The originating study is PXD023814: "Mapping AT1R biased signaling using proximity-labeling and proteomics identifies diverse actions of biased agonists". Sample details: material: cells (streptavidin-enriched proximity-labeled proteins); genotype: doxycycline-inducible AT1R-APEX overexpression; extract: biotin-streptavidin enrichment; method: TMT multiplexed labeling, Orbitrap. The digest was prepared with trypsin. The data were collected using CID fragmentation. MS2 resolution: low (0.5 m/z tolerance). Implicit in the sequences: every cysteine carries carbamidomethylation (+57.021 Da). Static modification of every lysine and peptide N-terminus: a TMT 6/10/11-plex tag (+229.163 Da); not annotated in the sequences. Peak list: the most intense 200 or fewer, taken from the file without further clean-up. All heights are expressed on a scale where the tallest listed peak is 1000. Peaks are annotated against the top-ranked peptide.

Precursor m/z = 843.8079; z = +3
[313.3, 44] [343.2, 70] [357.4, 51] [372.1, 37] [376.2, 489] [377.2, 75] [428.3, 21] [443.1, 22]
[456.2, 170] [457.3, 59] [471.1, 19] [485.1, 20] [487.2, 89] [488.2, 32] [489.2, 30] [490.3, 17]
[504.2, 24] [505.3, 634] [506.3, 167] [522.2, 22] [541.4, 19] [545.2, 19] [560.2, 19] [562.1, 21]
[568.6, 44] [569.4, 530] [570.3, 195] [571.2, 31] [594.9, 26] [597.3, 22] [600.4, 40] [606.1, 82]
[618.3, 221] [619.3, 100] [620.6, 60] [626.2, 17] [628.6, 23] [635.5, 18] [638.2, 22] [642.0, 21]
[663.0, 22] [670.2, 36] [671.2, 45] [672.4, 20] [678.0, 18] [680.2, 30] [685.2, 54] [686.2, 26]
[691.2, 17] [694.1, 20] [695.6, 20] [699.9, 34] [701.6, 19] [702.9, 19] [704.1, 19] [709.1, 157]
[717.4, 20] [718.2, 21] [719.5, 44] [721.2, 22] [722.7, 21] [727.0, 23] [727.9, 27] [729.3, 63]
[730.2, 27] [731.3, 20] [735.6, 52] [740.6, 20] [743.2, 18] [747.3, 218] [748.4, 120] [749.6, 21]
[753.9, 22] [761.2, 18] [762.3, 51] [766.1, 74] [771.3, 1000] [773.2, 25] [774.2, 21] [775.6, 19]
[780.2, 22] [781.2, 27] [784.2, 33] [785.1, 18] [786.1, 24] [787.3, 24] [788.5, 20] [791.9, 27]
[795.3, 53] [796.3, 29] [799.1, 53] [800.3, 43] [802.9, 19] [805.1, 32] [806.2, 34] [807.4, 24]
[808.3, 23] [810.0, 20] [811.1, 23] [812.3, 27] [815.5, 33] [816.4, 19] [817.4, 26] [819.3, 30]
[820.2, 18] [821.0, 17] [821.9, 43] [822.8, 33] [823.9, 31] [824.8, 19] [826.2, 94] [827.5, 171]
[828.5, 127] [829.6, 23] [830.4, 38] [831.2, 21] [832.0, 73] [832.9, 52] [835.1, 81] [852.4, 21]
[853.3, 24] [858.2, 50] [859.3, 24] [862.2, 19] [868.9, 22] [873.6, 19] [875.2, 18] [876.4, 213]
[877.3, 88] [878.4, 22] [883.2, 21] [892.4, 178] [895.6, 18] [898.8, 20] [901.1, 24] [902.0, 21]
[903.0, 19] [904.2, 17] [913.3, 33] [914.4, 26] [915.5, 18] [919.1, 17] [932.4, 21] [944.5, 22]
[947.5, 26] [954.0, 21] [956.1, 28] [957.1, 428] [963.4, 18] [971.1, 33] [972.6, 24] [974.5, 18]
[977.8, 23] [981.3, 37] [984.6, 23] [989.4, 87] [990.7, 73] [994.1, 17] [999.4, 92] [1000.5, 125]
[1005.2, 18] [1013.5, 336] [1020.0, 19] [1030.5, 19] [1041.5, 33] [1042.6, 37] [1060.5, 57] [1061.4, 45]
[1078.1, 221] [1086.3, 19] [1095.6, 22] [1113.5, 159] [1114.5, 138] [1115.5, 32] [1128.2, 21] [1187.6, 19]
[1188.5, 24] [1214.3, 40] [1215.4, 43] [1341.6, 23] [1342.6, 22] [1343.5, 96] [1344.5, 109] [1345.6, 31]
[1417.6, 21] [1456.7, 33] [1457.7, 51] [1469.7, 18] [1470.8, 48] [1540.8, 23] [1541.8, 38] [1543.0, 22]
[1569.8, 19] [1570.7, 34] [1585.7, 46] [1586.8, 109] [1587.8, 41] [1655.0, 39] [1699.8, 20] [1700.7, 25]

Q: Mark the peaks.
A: 343.2 [b1], 376.2 [y1], 377.2 [y1 isotope], 428.3 [a2], 456.2 [b2], 457.3 [b2 isotope], 487.2 [y2-18], 505.3 [y2], 506.3 [y2 isotope], 569.4 [b3], 570.3 [b3 isotope], 606.1 [b9^2+], 618.3 [y3], 619.3 [y3 isotope], 709.1 [y10^2+], 747.3 [y4], 748.4 [y4 isotope], 771.3 [b12^2+], 795.3 [b5], 796.3 [b5 isotope], 827.5 [b13^2+], 852.4 [b6], 876.4 [y5], 877.3 [y5 isotope], 892.4 [b14^2+], 989.4 [y6], 999.4 [b7], 1013.5 [b16^2+], 1060.5 [y7], 1061.4 [y7 isotope], 1078.1 [b17^2+], 1113.5 [b8], 1114.5 [b8 isotope], 1188.5 [y8], 1341.6 [b10], 1342.6 [b10 isotope], 1469.7 [b11], 1540.8 [b12]

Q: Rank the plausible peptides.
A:
  ILLPEGFNPMQALEELEK - high